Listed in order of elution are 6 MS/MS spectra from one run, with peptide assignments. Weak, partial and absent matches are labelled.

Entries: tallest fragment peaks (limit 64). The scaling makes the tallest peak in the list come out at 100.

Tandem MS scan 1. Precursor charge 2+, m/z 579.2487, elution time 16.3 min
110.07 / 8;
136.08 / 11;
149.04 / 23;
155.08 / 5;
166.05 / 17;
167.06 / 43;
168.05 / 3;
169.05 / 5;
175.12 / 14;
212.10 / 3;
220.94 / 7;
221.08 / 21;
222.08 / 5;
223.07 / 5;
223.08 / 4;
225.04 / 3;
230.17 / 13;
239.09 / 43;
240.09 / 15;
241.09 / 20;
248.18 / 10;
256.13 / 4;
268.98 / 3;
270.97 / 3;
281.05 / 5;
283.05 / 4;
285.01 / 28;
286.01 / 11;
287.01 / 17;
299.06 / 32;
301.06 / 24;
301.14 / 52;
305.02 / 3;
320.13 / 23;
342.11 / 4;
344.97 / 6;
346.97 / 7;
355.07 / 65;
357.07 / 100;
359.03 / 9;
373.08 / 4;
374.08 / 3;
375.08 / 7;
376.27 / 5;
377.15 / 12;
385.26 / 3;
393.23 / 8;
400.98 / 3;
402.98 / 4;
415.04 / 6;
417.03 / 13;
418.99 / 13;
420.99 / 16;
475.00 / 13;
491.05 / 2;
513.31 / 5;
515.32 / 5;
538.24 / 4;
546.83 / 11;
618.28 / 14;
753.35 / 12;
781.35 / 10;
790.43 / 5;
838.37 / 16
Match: (+229.16)-GGC(+57.02)GGYGPGM(+15.99)
Certainty: tentative, 60%
Not ruled out: none
Explained peaks:
110.07 / 8 "unknown";
136.08 / 11 "immonium Y";
149.04 / 23 "unknown";
155.08 / 5 "unknown";
166.05 / 17 "y1";
167.06 / 43 "unknown";
168.05 / 3 "unknown";
169.05 / 5 "unknown";
175.12 / 14 "unknown";
212.10 / 3 "unknown";
220.94 / 7 "unknown";
221.08 / 21 "unknown";
222.08 / 5 "unknown";
223.07 / 5 "y2";
223.08 / 4 "unknown";
225.04 / 3 "unknown";
230.17 / 13 "cleaved tag";
239.09 / 43 "unknown";
240.09 / 15 "unknown";
241.09 / 20 "unknown";
248.18 / 10 "unknown";
256.13 / 4 "y3-CH4SO";
268.98 / 3 "unknown";
270.97 / 3 "unknown";
281.05 / 5 "unknown";
283.05 / 4 "unknown";
285.01 / 28 "unknown";
286.01 / 11 "unknown";
287.01 / 17 "unknown";
299.06 / 32 "unknown";
301.06 / 24 "unknown";
301.14 / 52 "unknown";
305.02 / 3 "unknown";
320.13 / 23 "y3";
342.11 / 4 "unknown";
344.97 / 6 "unknown";
346.97 / 7 "unknown";
355.07 / 65 "unknown";
357.07 / 100 "unknown";
359.03 / 9 "unknown";
373.08 / 4 "unknown";
374.08 / 3 "unknown";
375.08 / 7 "unknown";
376.27 / 5 "unknown";
377.15 / 12 "y4";
385.26 / 3 "unknown";
393.23 / 8 "unknown";
400.98 / 3 "unknown";
402.98 / 4 "unknown";
415.04 / 6 "unknown";
417.03 / 13 "unknown";
418.99 / 13 "unknown";
420.99 / 16 "unknown";
475.00 / 13 "unknown";
491.05 / 2 "unknown";
513.31 / 5 "unknown";
515.32 / 5 "unknown";
538.24 / 4 "unknown";
546.83 / 11 "unknown";
618.28 / 14 "b5";
753.35 / 12 "a6";
781.35 / 10 "b6";
790.43 / 5 "unknown";
838.37 / 16 "b7"

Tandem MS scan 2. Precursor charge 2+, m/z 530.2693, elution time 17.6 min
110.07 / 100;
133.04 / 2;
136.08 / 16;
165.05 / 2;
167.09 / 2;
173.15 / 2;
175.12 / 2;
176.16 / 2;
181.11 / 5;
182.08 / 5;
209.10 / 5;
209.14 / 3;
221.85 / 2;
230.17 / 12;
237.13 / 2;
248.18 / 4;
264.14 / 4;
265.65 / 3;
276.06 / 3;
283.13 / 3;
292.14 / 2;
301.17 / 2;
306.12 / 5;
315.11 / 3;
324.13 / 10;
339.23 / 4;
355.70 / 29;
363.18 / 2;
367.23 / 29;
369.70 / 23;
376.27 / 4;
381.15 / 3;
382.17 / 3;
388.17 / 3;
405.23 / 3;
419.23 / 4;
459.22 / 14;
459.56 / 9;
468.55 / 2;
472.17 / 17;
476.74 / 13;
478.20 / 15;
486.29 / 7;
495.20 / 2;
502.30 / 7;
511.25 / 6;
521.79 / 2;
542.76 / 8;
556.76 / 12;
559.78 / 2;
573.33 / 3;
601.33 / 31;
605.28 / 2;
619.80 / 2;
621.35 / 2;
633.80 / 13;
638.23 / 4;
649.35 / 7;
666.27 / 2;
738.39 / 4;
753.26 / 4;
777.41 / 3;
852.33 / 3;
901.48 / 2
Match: (+229.16)-QAGYQTY
Certainty: tentative, 50%
Not ruled out: none
Explained peaks:
110.07 / 100 "unknown";
133.04 / 2 "unknown";
136.08 / 16 "immonium Y";
165.05 / 2 "unknown";
167.09 / 2 "unknown";
173.15 / 2 "unknown";
175.12 / 2 "unknown";
176.16 / 2 "unknown";
181.11 / 5 "unknown";
182.08 / 5 "y1";
209.10 / 5 "unknown";
209.14 / 3 "unknown";
221.85 / 2 "unknown";
230.17 / 12 "cleaved tag";
237.13 / 2 "unknown";
248.18 / 4 "unknown";
264.14 / 4 "unknown";
265.65 / 3 "unknown";
276.06 / 3 "unknown";
283.13 / 3 "y2";
292.14 / 2 "unknown";
301.17 / 2 "unknown";
306.12 / 5 "unknown";
315.11 / 3 "unknown";
324.13 / 10 "unknown";
339.23 / 4 "unknown";
355.70 / 29 "unknown";
363.18 / 2 "unknown";
367.23 / 29 "unknown";
369.70 / 23 "unknown";
376.27 / 4 "unknown";
381.15 / 3 "unknown";
382.17 / 3 "unknown";
388.17 / 3 "unknown";
405.23 / 3 "unknown";
419.23 / 4 "unknown";
459.22 / 14 "unknown";
459.56 / 9 "unknown";
468.55 / 2 "unknown";
472.17 / 17 "unknown";
476.74 / 13 "unknown";
478.20 / 15 "unknown";
486.29 / 7 "b3";
495.20 / 2 "unknown";
502.30 / 7 "unknown";
511.25 / 6 "unknown";
521.79 / 2 "unknown";
542.76 / 8 "unknown";
556.76 / 12 "unknown";
559.78 / 2 "unknown";
573.33 / 3 "unknown";
601.33 / 31 "unknown";
605.28 / 2 "unknown";
619.80 / 2 "unknown";
621.35 / 2 "a4";
633.80 / 13 "unknown";
638.23 / 4 "unknown";
649.35 / 7 "b4";
666.27 / 2 "unknown";
738.39 / 4 "unknown";
753.26 / 4 "unknown";
777.41 / 3 "b5";
852.33 / 3 "unknown";
901.48 / 2 "unknown"

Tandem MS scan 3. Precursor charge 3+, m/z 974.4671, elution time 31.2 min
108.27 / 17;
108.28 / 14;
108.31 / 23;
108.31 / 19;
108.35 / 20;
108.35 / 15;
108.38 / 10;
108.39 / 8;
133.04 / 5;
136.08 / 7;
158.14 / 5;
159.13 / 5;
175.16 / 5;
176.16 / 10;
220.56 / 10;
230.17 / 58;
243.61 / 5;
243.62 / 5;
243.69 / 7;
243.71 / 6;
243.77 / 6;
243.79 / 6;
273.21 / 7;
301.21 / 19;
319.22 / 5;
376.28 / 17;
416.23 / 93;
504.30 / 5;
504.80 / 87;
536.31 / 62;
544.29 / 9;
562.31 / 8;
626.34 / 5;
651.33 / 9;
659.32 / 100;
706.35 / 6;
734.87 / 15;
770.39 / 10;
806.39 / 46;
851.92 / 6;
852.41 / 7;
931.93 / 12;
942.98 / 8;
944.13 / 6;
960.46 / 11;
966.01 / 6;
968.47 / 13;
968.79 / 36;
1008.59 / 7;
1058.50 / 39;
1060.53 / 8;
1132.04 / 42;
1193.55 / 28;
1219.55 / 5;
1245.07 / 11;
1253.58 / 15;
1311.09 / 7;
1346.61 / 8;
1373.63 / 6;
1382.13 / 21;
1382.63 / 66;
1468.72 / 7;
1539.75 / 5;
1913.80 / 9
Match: (+229.16)-AN(+0.98)QDFPGVC(+57.02)YAGC(+57.02)QDK(+229.16)DC(+57.02)K(+229.16)
Certainty: firm, 99%
Not ruled out: none
Elemental formula: C115[13C]12H196N29[15N]3O40S3
Explained intensity: 77%
Protein: DNA-binding protein (DQK91_02455, A0A6P1ZLI1)
Explained peaks:
108.27 / 17 "unknown";
108.28 / 14 "unknown";
108.31 / 23 "unknown";
108.31 / 19 "unknown";
108.35 / 20 "unknown";
108.35 / 15 "unknown";
108.38 / 10 "unknown";
108.39 / 8 "unknown";
133.04 / 5 "immonium C(cam)";
136.08 / 7 "immonium Y";
158.14 / 5 "unknown";
159.13 / 5 "unknown";
175.16 / 5 "unknown";
176.16 / 10 "unknown";
220.56 / 10 "unknown";
230.17 / 58 "cleaved tag";
243.61 / 5 "unknown";
243.62 / 5 "unknown";
243.69 / 7 "unknown";
243.71 / 6 "unknown";
243.77 / 6 "unknown";
243.79 / 6 "unknown";
273.21 / 7 "a1";
301.21 / 19 "b1";
319.22 / 5 "unknown";
376.28 / 17 "y1";
416.23 / 93 "b2";
504.30 / 5 "unknown";
504.80 / 87 "y4^2";
536.31 / 62 "y2";
544.29 / 9 "b3";
562.31 / 8 "y5^2";
626.34 / 5 "y6^2";
651.33 / 9 "y3";
659.32 / 100 "b4";
706.35 / 6 "y7^2";
734.87 / 15 "y8^2";
770.39 / 10 "y9^2";
806.39 / 46 "b5";
851.92 / 6 "y10^2";
852.41 / 7 "y10^2 M+1";
931.93 / 12 "y11^2";
942.98 / 8 "unknown";
944.13 / 6 "unknown";
960.46 / 11 "b7";
966.01 / 6 "unknown";
968.47 / 13 "prec-H2O^3";
968.79 / 36 "prec-NH3^3";
1008.59 / 7 "y4";
1058.50 / 39 "y14^2";
1060.53 / 8 "unknown";
1132.04 / 42 "y15^2";
1193.55 / 28 "b17^2";
1219.55 / 5 "b9";
1245.07 / 11 "y17-NH3^2";
1253.58 / 15 "y17^2";
1311.09 / 7 "y18^2";
1346.61 / 8 "unknown";
1373.63 / 6 "unknown";
1382.13 / 21 "unknown";
1382.63 / 66 "b10";
1468.72 / 7 "y8";
1539.75 / 5 "y9";
1913.80 / 9 "b15"

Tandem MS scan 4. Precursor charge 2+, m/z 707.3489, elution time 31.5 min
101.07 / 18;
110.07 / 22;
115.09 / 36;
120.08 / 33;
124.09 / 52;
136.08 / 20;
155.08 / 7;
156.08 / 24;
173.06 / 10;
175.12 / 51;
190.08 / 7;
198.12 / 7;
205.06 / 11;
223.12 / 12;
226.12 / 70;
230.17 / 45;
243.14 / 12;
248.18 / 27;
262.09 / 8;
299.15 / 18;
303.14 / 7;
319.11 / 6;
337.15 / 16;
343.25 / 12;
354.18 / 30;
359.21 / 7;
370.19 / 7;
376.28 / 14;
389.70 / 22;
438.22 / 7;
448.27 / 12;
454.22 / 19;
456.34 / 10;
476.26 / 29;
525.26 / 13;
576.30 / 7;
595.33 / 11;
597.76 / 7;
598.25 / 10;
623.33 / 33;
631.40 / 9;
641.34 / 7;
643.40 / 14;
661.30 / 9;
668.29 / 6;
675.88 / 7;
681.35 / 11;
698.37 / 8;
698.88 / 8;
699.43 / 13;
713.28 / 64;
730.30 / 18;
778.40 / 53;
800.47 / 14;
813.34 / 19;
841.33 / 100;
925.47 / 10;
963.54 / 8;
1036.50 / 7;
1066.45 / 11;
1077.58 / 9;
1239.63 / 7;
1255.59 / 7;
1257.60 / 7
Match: (+229.16)-IIQDTYGGM(+15.99)GN
Certainty: good, 85%
Not ruled out: none
Elemental formula: C57[13C]4H97N14[15N]O21S
Explained intensity: 14%
Protein: S-adenosylmethionine synthase (metK, A0A6P1ZJX8)
Explained peaks:
101.07 / 18 "immonium Q";
110.07 / 22 "unknown";
115.09 / 36 "unknown";
120.08 / 33 "unknown";
124.09 / 52 "unknown";
136.08 / 20 "immonium Y";
155.08 / 7 "unknown";
156.08 / 24 "unknown";
173.06 / 10 "y2-NH3";
175.12 / 51 "unknown";
190.08 / 7 "y2";
198.12 / 7 "unknown";
205.06 / 11 "unknown";
223.12 / 12 "unknown";
226.12 / 70 "unknown";
230.17 / 45 "cleaved tag";
243.14 / 12 "unknown";
248.18 / 27 "unknown";
262.09 / 8 "unknown";
299.15 / 18 "unknown";
303.14 / 7 "unknown";
319.11 / 6 "y3-H2O";
337.15 / 16 "unknown";
343.25 / 12 "b1";
354.18 / 30 "unknown";
359.21 / 7 "unknown";
370.19 / 7 "unknown";
376.28 / 14 "unknown";
389.70 / 22 "unknown";
438.22 / 7 "unknown";
448.27 / 12 "unknown";
454.22 / 19 "unknown";
456.34 / 10 "b2";
476.26 / 29 "unknown";
525.26 / 13 "unknown";
576.30 / 7 "unknown";
595.33 / 11 "unknown";
597.76 / 7 "unknown";
598.25 / 10 "unknown";
623.33 / 33 "unknown";
631.40 / 9 "unknown";
641.34 / 7 "unknown";
643.40 / 14 "unknown";
661.30 / 9 "unknown";
668.29 / 6 "unknown";
675.88 / 7 "unknown";
681.35 / 11 "unknown";
698.37 / 8 "unknown";
698.88 / 8 "unknown";
699.43 / 13 "b4";
713.28 / 64 "unknown";
730.30 / 18 "unknown";
778.40 / 53 "unknown";
800.47 / 14 "b5";
813.34 / 19 "unknown";
841.33 / 100 "unknown";
925.47 / 10 "unknown";
963.54 / 8 "b6";
1036.50 / 7 "unknown";
1066.45 / 11 "unknown";
1077.58 / 9 "b8";
1239.63 / 7 "unknown";
1255.59 / 7 "unknown";
1257.60 / 7 "unknown"

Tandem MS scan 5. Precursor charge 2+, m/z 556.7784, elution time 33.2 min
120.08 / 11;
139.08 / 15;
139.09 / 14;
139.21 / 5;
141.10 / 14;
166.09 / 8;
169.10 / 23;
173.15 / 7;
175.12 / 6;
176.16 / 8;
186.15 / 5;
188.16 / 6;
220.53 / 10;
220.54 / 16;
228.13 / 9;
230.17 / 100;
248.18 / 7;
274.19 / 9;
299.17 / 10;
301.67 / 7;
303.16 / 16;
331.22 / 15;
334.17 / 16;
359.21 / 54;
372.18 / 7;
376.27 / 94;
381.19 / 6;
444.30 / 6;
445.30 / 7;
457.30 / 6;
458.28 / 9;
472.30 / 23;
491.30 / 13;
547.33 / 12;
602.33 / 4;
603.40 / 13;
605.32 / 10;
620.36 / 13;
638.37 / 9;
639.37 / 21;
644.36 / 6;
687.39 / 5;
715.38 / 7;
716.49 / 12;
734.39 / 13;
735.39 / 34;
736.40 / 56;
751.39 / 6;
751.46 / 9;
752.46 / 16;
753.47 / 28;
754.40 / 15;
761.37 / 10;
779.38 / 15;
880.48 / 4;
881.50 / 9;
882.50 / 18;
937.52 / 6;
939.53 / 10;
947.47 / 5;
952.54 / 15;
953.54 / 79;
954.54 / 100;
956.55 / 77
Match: (+229.16)-DIM(+15.99)SSPAF
Certainty: tentative, 40%
Not ruled out: none
Explained peaks:
120.08 / 11 "immonium F";
139.08 / 15 "unknown";
139.09 / 14 "unknown";
139.21 / 5 "unknown";
141.10 / 14 "unknown";
166.09 / 8 "y1";
169.10 / 23 "unknown";
173.15 / 7 "unknown";
175.12 / 6 "unknown";
176.16 / 8 "unknown";
186.15 / 5 "unknown";
188.16 / 6 "unknown";
220.53 / 10 "unknown";
220.54 / 16 "unknown";
228.13 / 9 "unknown";
230.17 / 100 "cleaved tag";
248.18 / 7 "unknown";
274.19 / 9 "unknown";
299.17 / 10 "unknown";
301.67 / 7 "unknown";
303.16 / 16 "unknown";
331.22 / 15 "unknown";
334.17 / 16 "y3";
359.21 / 54 "unknown";
372.18 / 7 "unknown";
376.27 / 94 "unknown";
381.19 / 6 "unknown";
444.30 / 6 "unknown";
445.30 / 7 "unknown";
457.30 / 6 "unknown";
458.28 / 9 "b2";
472.30 / 23 "unknown";
491.30 / 13 "unknown";
547.33 / 12 "unknown";
602.33 / 4 "unknown";
603.40 / 13 "unknown";
605.32 / 10 "b3";
620.36 / 13 "unknown";
638.37 / 9 "unknown";
639.37 / 21 "unknown";
644.36 / 6 "unknown";
687.39 / 5 "unknown";
715.38 / 7 "b5-CH4SO";
716.49 / 12 "unknown";
734.39 / 13 "unknown";
735.39 / 34 "unknown";
736.40 / 56 "unknown";
751.39 / 6 "a5";
751.46 / 9 "unknown";
752.46 / 16 "unknown";
753.47 / 28 "unknown";
754.40 / 15 "unknown";
761.37 / 10 "b5-H2O";
779.38 / 15 "b5";
880.48 / 4 "unknown";
881.50 / 9 "unknown";
882.50 / 18 "unknown";
937.52 / 6 "unknown";
939.53 / 10 "unknown";
947.47 / 5 "b7";
952.54 / 15 "unknown";
953.54 / 79 "unknown";
954.54 / 100 "unknown";
956.55 / 77 "unknown"

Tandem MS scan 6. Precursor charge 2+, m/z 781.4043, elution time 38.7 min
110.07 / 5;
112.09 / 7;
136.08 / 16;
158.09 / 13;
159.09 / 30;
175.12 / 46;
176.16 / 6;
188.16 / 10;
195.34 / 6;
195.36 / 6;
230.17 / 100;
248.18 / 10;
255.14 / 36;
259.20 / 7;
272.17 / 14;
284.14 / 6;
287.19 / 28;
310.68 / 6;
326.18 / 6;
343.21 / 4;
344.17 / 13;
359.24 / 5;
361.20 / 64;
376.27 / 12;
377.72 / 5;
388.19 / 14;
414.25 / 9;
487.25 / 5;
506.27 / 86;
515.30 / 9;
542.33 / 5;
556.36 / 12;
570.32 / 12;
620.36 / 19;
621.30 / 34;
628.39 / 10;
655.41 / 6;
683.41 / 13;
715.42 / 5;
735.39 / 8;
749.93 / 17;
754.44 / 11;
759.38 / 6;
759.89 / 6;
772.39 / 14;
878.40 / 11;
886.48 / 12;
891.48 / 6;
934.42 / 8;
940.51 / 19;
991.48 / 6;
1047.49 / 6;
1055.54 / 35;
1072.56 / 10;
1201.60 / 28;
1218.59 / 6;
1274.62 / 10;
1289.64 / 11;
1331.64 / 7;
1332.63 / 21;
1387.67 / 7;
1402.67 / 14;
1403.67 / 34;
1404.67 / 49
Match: (+229.16)-GPWLAADDYAPR picked at isotope +1
Certainty: firm, 99%
Not ruled out: none
Elemental formula: C69[13C]4H106N17[15N]O20
Explained intensity: 56%
Protein: NAD(P)-dependent oxidoreductase (DQK91_14375, A0A6P1ZEQ8)
Explained peaks:
110.07 / 5 "unknown";
112.09 / 7 "immonium R-NH3";
136.08 / 16 "immonium Y";
158.09 / 13 "y1-NH3";
159.09 / 30 "immonium W";
175.12 / 46 "y1";
176.16 / 6 "unknown";
188.16 / 10 "unknown";
195.34 / 6 "unknown";
195.36 / 6 "unknown";
230.17 / 100 "cleaved tag";
248.18 / 10 "unknown";
255.14 / 36 "y2-NH3";
259.20 / 7 "a1";
272.17 / 14 "y2";
284.14 / 6 "internal-PW";
287.19 / 28 "b1";
310.68 / 6 "unknown";
326.18 / 6 "y3-NH3";
343.21 / 4 "y3";
344.17 / 13 "unknown";
359.24 / 5 "unknown";
361.20 / 64 "unknown";
376.27 / 12 "unknown";
377.72 / 5 "unknown";
388.19 / 14 "unknown";
414.25 / 9 "unknown";
487.25 / 5 "unknown";
506.27 / 86 "y4";
515.30 / 9 "unknown";
542.33 / 5 "a3";
556.36 / 12 "unknown";
570.32 / 12 "b3";
620.36 / 19 "unknown";
621.30 / 34 "y5";
628.39 / 10 "unknown";
655.41 / 6 "a4";
683.41 / 13 "b4";
715.42 / 5 "unknown";
735.39 / 8 "unknown";
749.93 / 17 "unknown";
754.44 / 11 "b5";
759.38 / 6 "unknown";
759.89 / 6 "unknown";
772.39 / 14 "prec-NH3^2";
878.40 / 11 "y8";
886.48 / 12 "unknown";
891.48 / 6 "unknown";
934.42 / 8 "unknown";
940.51 / 19 "b7";
991.48 / 6 "y9";
1047.49 / 6 "unknown";
1055.54 / 35 "b8";
1072.56 / 10 "unknown";
1201.60 / 28 "unknown";
1218.59 / 6 "b9";
1274.62 / 10 "y11";
1289.64 / 11 "b10";
1331.64 / 7 "unknown";
1332.63 / 21 "unknown";
1387.67 / 7 "unknown";
1402.67 / 14 "unknown";
1403.67 / 34 "unknown";
1404.67 / 49 "unknown"

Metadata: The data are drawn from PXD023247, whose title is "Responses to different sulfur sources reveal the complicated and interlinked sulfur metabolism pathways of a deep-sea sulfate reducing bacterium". Source species: Oceanidesulfovibrio marinus. The sample: run type: fraction series; strain: CS1; material: cells. enzyme=trypsin. The peptide ions were fragmented by HCD; the mass spectrometer was Q Exactive Plus.